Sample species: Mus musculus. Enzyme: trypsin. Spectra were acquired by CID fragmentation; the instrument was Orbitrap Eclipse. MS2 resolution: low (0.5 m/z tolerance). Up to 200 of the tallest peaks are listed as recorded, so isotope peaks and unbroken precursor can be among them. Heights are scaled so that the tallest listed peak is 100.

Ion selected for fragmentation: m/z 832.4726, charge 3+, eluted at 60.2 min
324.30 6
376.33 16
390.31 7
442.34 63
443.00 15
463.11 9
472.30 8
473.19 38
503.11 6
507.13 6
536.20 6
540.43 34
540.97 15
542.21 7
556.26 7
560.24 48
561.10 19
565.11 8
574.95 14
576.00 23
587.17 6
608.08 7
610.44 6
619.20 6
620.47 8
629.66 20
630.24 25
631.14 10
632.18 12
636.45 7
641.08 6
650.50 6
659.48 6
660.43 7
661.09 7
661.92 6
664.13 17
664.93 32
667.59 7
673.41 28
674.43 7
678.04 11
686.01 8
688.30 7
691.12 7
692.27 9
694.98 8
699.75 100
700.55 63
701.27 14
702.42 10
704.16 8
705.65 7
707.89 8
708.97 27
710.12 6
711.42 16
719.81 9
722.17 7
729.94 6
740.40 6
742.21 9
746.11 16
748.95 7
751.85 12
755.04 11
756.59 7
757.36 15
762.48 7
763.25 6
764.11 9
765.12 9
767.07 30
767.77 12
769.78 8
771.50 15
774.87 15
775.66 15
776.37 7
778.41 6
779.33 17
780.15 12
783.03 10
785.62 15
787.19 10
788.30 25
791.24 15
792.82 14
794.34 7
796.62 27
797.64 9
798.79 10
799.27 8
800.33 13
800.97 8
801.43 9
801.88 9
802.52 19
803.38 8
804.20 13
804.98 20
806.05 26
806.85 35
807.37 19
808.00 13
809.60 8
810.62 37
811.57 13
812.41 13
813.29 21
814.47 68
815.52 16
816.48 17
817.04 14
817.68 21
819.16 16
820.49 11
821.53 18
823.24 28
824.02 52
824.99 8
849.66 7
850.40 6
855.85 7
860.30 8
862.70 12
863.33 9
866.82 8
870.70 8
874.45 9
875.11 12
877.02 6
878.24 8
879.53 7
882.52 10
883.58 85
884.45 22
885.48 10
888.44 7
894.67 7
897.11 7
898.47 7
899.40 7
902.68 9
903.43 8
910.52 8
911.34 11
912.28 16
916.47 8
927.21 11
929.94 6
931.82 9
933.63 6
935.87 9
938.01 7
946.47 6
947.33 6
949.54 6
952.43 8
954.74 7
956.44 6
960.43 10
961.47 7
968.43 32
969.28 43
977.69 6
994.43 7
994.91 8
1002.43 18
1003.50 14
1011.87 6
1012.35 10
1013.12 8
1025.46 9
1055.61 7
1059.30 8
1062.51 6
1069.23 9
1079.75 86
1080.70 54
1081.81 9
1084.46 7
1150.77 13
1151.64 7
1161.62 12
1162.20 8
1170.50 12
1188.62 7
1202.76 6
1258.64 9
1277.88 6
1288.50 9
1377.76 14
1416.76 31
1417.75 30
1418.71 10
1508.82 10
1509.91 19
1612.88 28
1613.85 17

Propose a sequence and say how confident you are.
  (tmt)-ELSESVQQQSAPVPLISPK(tmt): high

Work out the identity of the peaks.
376.33 is y1 | 473.19 is y2 | 560.24 is y3 | 673.41 is y4 | 883.58 is y6 | 442.34 is y6(2+) | 1079.75 is y8 | 540.43 is y8(2+) | 1150.77 is y9 | 576.00 is y9(2+) | 969.28 is y16(2+) | 1069.23 is y18(2+) | 472.30 is b2 | 688.30 is b4 | 874.45 is b6 | 1002.43 is b7 | 1258.64 is b9 | 1416.76 is b11 | 708.97 is b11(2+) | 1612.88 is b13 | 806.85 is b13(2+) | 912.28 is b15(2+) | 968.43 is b16(2+) | 757.36 is b5-H2O or b12(2+) | 561.10 is y3 iso1 | 884.45 is y6 iso1 | 1003.50 is b7 iso1 | 1080.70 is y8 iso1 | 1151.64 is y9 iso1 | 1417.75 is b11 iso1 | 1613.85 is b13 iso1

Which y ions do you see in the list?
y1, y2, y3, y4, y6, y8, y9, y16 and y18.